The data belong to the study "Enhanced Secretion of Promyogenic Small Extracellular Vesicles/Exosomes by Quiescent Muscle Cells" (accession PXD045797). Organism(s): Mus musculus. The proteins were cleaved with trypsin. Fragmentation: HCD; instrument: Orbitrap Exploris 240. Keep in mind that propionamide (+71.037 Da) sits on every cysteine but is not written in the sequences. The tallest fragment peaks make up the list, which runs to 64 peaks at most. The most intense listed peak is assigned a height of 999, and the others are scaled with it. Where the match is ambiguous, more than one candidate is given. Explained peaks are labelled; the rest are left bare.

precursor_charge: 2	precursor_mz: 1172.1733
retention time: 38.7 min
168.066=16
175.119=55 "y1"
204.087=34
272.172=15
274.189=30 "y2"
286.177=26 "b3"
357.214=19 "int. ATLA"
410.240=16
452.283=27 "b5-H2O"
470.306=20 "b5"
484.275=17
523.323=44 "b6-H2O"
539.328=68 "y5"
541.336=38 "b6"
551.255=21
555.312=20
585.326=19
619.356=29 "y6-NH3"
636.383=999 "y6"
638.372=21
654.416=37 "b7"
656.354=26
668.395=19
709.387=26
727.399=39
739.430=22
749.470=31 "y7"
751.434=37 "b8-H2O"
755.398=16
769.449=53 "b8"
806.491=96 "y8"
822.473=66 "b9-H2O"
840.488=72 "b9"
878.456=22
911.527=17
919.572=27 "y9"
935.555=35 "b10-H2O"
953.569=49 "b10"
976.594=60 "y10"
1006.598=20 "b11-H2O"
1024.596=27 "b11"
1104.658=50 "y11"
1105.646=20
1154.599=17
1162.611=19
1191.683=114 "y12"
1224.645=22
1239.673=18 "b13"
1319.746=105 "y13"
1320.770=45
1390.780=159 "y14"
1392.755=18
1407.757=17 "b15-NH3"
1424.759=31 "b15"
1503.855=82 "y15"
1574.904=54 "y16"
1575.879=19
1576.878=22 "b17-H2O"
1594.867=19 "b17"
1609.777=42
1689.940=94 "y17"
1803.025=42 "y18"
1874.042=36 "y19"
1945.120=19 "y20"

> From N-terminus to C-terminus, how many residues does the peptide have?
It contains 24 residues.

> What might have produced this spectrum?
1) LATLAALDALAQSQGLGLPPPAVR - almost certain

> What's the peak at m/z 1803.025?
Assignment for m/z 1803.025: y18, i.e. the last 18 residues (LDALAQSQGLGLPPPAVR), charge 1+.

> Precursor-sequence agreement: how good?
The deviation from the calculated m/z of 1172.1734 is -0.1 ppm.

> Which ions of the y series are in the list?
y1, y2, y5, y6, y7, y8, y9, y10, y11, y12, y13, y14, y15, y16, y17, y18, y19 and y20.

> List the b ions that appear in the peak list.
b3, b5, b6, b7, b8, b9, b10, b11, b13, b15 and b17.